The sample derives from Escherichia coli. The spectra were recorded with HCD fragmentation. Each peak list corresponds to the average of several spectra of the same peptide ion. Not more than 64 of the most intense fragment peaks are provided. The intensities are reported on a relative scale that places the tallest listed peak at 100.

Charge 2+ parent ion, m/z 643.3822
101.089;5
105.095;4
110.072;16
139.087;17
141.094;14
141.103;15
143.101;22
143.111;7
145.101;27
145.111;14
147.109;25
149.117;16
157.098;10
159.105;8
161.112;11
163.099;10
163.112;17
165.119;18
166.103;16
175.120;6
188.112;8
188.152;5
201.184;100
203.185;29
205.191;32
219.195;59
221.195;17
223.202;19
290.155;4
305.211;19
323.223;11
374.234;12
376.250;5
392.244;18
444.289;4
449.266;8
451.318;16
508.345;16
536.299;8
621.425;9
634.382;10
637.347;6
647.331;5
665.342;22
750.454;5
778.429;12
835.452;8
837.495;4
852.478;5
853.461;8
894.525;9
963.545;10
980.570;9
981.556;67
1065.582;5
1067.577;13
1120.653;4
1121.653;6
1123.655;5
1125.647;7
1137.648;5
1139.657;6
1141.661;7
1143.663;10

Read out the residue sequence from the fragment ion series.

From precursor m/z 643.3822 and charge 2+, the neutral mass comes to 1284.750 Da.

y ladder as read from the C-terminus, with water plus a proton (19.018) as the base:
y1 451.318: +432.300 = K(+304.21)
y2 508.345: +57.027 = G
y3 621.425: +113.080 = L/I
y4 750.454: +129.029 = E
y5 837.495: +87.041 = S
y6 894.525: +57.030 = G
Beyond the last y ion, up to the whole peptide (MH+): 391.23 = S with the terminal +304.21

We read the b series from the N-terminus, starting from a proton (1.007):
b1 392.244: +391.237 = S with the terminal +304.21
b2 449.266: +57.022 = G
b3 536.299: +87.033 = S
b4 665.342: +129.043 = E
b5 778.429: +113.087 = L/I
b6 835.452: +57.023 = G
From the last b ion to the whole peptide (MH+ - H2O): 432.29 = K(+304.21)

It matches (itraq8)-SGSELGK(itraq8), which is 1284.750 Da by calculation. Caveat: nothing in these steps tells L from I.

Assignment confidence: 99%
Annotated peaks: 305.211 intact tag, 392.244 b1, 449.266 b2, 451.318 y1, 508.345 y2, 536.299 b3, 621.425 y3, 634.382 precursor-H2O++, 637.347 a4, 647.331 b4-H2O, 665.342 b4, 750.454 y4, 778.429 b5, 835.452 b6, 837.495 y5, 894.525 y6